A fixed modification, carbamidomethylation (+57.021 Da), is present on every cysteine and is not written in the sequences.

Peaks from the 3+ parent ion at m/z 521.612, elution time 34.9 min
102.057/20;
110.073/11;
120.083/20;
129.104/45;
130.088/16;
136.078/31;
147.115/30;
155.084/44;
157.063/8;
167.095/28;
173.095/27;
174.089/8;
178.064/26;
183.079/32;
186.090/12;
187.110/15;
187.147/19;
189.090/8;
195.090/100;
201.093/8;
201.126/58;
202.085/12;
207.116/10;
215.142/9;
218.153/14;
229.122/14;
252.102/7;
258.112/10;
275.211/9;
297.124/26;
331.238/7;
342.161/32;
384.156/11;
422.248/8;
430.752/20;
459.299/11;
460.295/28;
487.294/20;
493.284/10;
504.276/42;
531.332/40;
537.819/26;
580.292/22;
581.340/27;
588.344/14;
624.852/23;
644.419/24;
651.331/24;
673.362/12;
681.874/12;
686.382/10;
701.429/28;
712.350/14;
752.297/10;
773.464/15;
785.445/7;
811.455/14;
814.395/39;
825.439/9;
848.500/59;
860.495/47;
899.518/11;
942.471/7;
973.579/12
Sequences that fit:
1. EANSSTLSELAGQKK (firm)
Modifications: none
Formula: C64H111N19O26
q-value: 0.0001
Taxon: Carnobacterium divergens
Measured neutral mass: 1561.814 Da
Peak annotations: y8 = 860.495 | y1-H2O = 129.104 | y5 = 531.332 | b2-H2O = 183.079 | y1 = 147.115 | y4 = 460.295 | y11++ = 581.340 | a2 = 173.095 | y10++ = 537.819 | b3-H2O = 297.124 | y6 = 644.419 | y12++ = 624.852 | y9++ = 487.294 | y8++ = 430.752 | a1 = 102.057 | y1-NH3 = 130.088 | y7 = 773.464 | y9 = 973.579 | y13++ = 681.874 | y13-NH3++ = 673.362 | b4-H2O = 384.156 | y2 = 275.211
Probably mixed in: GHFIEGALAK [z=2] - b2 = 195.090 | y2 = 218.153 | y3 = 331.238 | b3 = 342.161 | y5 = 459.299 | y6 = 588.344 | y7 = 701.429 | b7 = 712.350 | b8 = 825.439 | y8 = 848.500

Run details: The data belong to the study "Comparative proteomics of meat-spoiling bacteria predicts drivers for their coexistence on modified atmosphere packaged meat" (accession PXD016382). Digestion protease: trypsin. The instrument was Q Exactive HF-X, and the fragmentation method was HCD.